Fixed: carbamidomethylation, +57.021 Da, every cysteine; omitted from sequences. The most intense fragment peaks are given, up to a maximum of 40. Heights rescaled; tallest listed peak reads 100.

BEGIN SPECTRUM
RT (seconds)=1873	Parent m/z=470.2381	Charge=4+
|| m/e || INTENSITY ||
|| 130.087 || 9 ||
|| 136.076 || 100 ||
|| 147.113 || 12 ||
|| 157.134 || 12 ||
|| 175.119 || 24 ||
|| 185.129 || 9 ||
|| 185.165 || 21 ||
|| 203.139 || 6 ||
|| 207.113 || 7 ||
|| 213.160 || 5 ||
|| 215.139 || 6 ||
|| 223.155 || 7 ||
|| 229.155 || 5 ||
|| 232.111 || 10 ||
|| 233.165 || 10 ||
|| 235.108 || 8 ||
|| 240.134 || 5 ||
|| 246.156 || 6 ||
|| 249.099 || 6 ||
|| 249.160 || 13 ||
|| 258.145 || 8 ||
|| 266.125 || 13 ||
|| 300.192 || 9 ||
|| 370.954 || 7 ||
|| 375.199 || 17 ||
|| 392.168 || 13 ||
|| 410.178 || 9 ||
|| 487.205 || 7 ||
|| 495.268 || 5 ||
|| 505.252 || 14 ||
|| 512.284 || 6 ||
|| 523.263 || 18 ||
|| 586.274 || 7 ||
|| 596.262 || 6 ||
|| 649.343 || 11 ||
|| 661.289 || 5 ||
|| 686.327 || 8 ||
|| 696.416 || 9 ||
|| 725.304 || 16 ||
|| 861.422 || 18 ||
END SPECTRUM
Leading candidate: HQGSLYALFPDHHVEK (0.99)
Mods: none
Chemical formula: C86H124N24O24
Mass error: +0.7 ppm
Matched intensity: 62%
Cleavages seen: 8 of 15
Source protein: Regucalcin (RGN, A0A9L0TQU8)
Species: Equus caballus
Neutral mass: 1876.923 Da
Order not shown by the fragments: H1-Q2, G3-S4, A7-F9, P10-D11, H13-E15
Peak labels: 136.08 -> imm. Y, 861.42 -> y7, 523.26 -> b5, 505.25 -> b5-H2O, 392.17 -> b4-H2O, 266.13 -> b2, 157.13 -> int. AL-CO, 147.11 -> y1, 649.34 -> y5, 130.09 -> y1-NH3, 410.18 -> b4, 185.13 -> int. AL, 686.33 -> b6, 235.11 -> int. YA, 258.15 -> y2-H2O, 586.27 -> int. PDHHV, 487.21 -> int. PDHH, 207.11 -> int. YA-CO, 512.28 -> y4, 249.10 -> b2-NH3, 495.27 -> a5

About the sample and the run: The sample is from Equus caballus. Conditions of this sample: material: synovial fluid; health: osteoarthritis; extract: ProteoMiner low-abundance protein enrichment, on-bead tryptic digest. The protease used was trypsin. Spectra were acquired on Q Exactive.